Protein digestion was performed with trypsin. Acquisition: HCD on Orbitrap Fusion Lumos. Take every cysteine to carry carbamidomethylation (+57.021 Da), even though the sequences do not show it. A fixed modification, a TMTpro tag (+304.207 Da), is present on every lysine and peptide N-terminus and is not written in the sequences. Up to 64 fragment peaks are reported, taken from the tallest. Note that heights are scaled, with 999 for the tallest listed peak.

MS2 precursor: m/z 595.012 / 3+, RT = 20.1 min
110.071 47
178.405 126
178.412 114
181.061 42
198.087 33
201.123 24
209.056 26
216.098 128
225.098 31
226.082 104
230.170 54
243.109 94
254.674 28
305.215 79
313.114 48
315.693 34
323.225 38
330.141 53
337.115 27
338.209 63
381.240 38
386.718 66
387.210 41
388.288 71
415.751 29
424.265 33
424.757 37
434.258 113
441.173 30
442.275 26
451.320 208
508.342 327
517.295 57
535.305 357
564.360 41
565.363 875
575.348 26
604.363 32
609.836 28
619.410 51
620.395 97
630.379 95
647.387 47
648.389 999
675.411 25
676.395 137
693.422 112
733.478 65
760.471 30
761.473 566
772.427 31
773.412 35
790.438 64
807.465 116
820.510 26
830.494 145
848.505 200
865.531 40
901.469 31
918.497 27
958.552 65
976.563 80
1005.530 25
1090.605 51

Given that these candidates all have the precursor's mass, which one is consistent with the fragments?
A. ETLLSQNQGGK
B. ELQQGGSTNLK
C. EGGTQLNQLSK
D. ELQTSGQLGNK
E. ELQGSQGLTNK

Option A, ETLLSQNQGGK.

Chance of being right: 99%
Peaks accounted for: 451.320 -> y1; 508.342 -> y2; 254.674 -> y2^2; 565.363 -> y3; 693.422 -> y4; 807.465 -> y5; 434.258 -> b1; 535.305 -> b2; 648.389 -> b3; 761.473 -> b4; 848.505 -> b5; 976.563 -> b6; 1090.605 -> b7; 675.411 -> y4-18; 676.395 -> y4-17; 790.438 -> y5-17; 918.497 -> y6-17; 1005.530 -> y7-17; 517.295 -> b2-18; 630.379 -> b3-18; 830.494 -> b5-18; 958.552 -> b6-18; 620.395 -> a3; 733.478 -> a4; 820.510 -> a5; 198.087 -> SQ-18 internal; 201.123 -> LS internal; 216.098 -> SQ internal; 243.109 -> QN internal; 330.141 -> SQN internal; 305.215 -> tag ion